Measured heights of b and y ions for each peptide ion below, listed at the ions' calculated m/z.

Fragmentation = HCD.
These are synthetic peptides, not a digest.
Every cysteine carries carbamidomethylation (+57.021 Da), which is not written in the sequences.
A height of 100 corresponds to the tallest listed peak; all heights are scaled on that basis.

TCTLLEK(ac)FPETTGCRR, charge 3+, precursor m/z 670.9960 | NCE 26
175.119 1 y1
262.086 16 b2
363.133 7 b3
476.217 3 b4
488.735 5 y8 2+
562.269 7 y9 2+
589.301 1 b5
631.310 1 b10 2+
647.322 17 y10 2+
711.843 38 y11 2+
750.368 2 y6
768.385 56 y12 2+
824.927 34 y13 2+
875.451 100 y14 2+
955.467 5 y15 2+

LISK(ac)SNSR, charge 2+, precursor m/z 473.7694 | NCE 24
175.119 1 y1
227.175 23 b2
262.151 2 y2
314.207 2 b3
360.685 19 y6 2+
376.194 3 y3
417.227 8 y7 2+
463.226 15 y4
633.331 7 y5
720.363 100 y6
833.448 6 y7

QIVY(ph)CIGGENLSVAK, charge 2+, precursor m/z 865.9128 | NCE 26
147.113 10 y1
218.150 16 y2
242.150 23 b2
317.218 3 y3
341.218 10 b3
404.250 14 y4
517.334 3 y5
631.377 9 y6
695.807 11 y12 2+
744.279 4 b5
745.341 29 y13 2+
817.441 21 y8
874.463 100 y9
987.547 27 y10
1147.578 36 y11
1390.607 37 y12
1489.676 32 y13

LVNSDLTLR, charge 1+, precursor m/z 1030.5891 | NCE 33
175.119 45 y1
213.160 6 b2
288.203 6 y2
327.203 7 b3
389.251 8 y3
414.235 3 b4
502.335 100 y4
529.262 19 b5
617.362 7 y5
642.346 8 b6
704.394 5 y6
743.393 7 b7
818.437 3 y7

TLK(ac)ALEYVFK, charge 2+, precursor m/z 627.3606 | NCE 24
147.113 6 y1
215.139 30 b2
294.181 13 y2
385.245 32 b3
393.250 4 y3
456.282 12 b4
520.295 100 y8 2+
556.313 9 y4
569.366 4 b5
576.837 17 y9 2+
685.356 17 y5
698.408 3 b6
798.440 31 y6
861.472 3 b7
869.477 84 y7
960.540 4 b8
1039.582 86 y8
1107.609 2 b9

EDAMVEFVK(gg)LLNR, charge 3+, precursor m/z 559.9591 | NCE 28
175.119 16 y1
245.077 17 b2
289.162 53 y2
316.114 11 b3
379.238 89 y5 2+
402.246 79 y3
428.772 47 y6 2+
502.306 65 y7 2+
515.330 100 y4
546.223 9 b5
566.827 51 y8 2+
616.362 91 y9 2+
675.265 8 b6
681.882 30 y10 2+
717.400 29 y11 2+
757.468 63 y5
774.914 5 y12 2+
822.334 9 b7
856.536 22 y6
1003.605 25 y7
1132.647 15 y8

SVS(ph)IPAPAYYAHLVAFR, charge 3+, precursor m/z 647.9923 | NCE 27
187.108 8 b2
354.106 5 b3
393.224 2 y3
492.293 2 y4
570.303 1 y9 2+
654.348 50 y11 2+
689.867 6 y12 2+
738.393 100 y13 2+
742.436 4 y6
794.935 4 y14 2+
813.473 3 y7
878.435 5 y15 2+
976.536 4 y8
1139.600 3 y9
1307.690 4 y11

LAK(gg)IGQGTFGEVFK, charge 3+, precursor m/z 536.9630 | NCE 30
147.113 35 y1
185.128 40 b2
197.128 11 y3 2+
294.181 40 y2
363.695 23 y6 2+
393.250 17 y3
427.266 43 b3
522.292 8 y4
540.350 22 b4
579.314 92 y5
597.372 12 b5
712.880 21 y12 2+
725.430 11 b6
726.382 100 y6
748.399 22 y13 2+
827.430 25 y7
884.451 61 y8
1069.531 30 y10
1182.615 8 y11

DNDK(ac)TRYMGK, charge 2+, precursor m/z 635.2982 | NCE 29
147.113 70 y1
204.134 64 y2
230.077 30 b2
335.175 31 y3
345.104 11 b3
463.250 32 y7 2+
520.763 36 y8 2+
577.785 100 y9 2+
755.387 59 y6
772.358 15 b6
935.422 31 b7
1040.519 46 y8
1066.462 57 b8
1123.484 43 b9

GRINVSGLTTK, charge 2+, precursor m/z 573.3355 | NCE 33
147.113 100 y1
214.130 16 b2
248.160 91 y2
314.182 5 b6 2+
327.214 6 b3
342.693 6 b7 2+
349.208 37 y3
399.235 2 b8 2+
441.257 23 b4
449.759 11 b9 2+
462.292 4 y4
519.314 6 y5
540.325 19 b5

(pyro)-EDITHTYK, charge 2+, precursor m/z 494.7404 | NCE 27
147.113 71 y1
227.066 8 b2
274.645 8 y4 2+
310.176 45 y2
325.169 54 y5 2+
340.150 25 b3
381.711 65 y6 2+
411.224 86 y3
439.224 9 y7 2+
441.198 42 b4
548.283 100 y4
578.257 39 b5
649.330 94 y5
679.305 48 b6
762.414 5 y6
842.368 28 b7

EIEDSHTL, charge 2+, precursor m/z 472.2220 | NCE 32
132.102 30 y1
233.150 14 y2
243.134 24 b2
370.208 34 y3
457.241 56 y4
572.267 80 y5
701.310 100 y6

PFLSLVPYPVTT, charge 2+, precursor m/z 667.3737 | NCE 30
120.066 19 y1
221.113 91 y2
245.128 42 b2
358.213 39 b3
417.234 88 y4
445.245 30 b4
558.329 57 b5
580.298 9 y5
657.397 100 b6
677.350 42 y6
754.450 16 b7
776.419 7 y7
889.503 4 y8
917.513 63 b8
1014.566 5 b9
1113.634 7 b10

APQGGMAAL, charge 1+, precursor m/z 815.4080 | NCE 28
169.097 6 b2
203.139 1 y2
274.176 2 y3
297.156 13 b3
354.177 15 b4
405.217 1 y4
411.199 21 b5
519.260 7 y6
542.239 77 b6
613.276 100 b7
647.318 9 y7
684.313 92 b8
744.371 36 y8